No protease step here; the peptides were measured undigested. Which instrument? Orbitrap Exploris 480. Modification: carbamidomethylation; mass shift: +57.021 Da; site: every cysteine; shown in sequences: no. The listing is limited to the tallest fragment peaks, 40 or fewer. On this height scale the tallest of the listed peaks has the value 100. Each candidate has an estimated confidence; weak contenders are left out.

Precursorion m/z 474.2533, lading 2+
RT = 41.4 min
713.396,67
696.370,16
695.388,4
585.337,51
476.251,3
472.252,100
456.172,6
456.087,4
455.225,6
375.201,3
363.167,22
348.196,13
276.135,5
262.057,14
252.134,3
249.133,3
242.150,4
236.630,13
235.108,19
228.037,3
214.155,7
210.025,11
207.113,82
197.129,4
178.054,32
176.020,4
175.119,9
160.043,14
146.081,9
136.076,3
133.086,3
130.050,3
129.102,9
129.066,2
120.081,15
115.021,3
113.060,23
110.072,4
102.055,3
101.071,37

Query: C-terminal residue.
Tryptophan, written W.

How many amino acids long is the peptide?
Peptide length = 8 residues.

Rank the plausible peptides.
FSQLPAVW
Confidence: highly likely, 95%

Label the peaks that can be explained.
{"101.071": "imm Q", "120.081": "imm F", "207.113": "a2+", "214.155": "QL-CO internal", "235.108": "b2+", "242.150": "QL internal", "363.167": "b3+", "375.201": "y3+", "472.252": "y4+", "476.251": "b4+", "585.337": "y5+", "696.370": "y6-NH3+", "713.396": "y6+"}

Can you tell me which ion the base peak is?
It is y4+ at m/z 472.252: the last 4 residues (PAVW), charge 1+.